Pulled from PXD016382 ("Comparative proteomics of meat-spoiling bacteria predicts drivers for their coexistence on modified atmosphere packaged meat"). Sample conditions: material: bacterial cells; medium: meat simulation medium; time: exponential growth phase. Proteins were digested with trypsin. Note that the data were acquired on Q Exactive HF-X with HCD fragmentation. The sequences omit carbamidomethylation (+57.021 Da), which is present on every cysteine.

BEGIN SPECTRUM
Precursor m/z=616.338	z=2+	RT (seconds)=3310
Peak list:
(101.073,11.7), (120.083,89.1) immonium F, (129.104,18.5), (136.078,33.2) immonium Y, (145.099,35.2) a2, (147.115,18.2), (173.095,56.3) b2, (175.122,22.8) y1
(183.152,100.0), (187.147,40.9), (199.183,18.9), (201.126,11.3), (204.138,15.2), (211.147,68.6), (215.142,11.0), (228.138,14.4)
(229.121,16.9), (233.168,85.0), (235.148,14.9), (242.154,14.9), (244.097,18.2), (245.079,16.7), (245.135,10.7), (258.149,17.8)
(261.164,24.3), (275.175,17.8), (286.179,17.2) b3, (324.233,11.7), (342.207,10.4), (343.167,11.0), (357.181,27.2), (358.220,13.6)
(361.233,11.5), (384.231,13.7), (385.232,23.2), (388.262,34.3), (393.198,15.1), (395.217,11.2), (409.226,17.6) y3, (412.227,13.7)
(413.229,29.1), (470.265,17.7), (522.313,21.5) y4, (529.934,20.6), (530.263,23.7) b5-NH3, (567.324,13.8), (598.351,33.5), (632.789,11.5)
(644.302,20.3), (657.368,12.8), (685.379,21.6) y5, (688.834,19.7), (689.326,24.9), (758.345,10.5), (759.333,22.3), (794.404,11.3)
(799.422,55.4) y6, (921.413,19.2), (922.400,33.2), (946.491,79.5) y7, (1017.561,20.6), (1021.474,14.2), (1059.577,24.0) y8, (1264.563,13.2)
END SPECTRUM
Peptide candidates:
1. TAIFNYLYAR [0.99]
Elemental formula: C59H86N14O15
Share of listed intensity explained: 31%
Backbone bonds with an ion: 7 of 9
Protein match: Glutamate--tRNA ligase (gltX, A0A1D2LJ95)
Protein's organism: Brochothrix thermosphacta
Residues the ladder does not order: T1-A2, Y8-A9
Probably co-isolated: LFPIINEVYNNHSMR, charge 3, m/z 616.32; its peaks: b2 = 261.164 | b3 = 358.220 | y3 = 393.198 | y5 = 644.302 | y6 = 758.345 | y7 = 921.413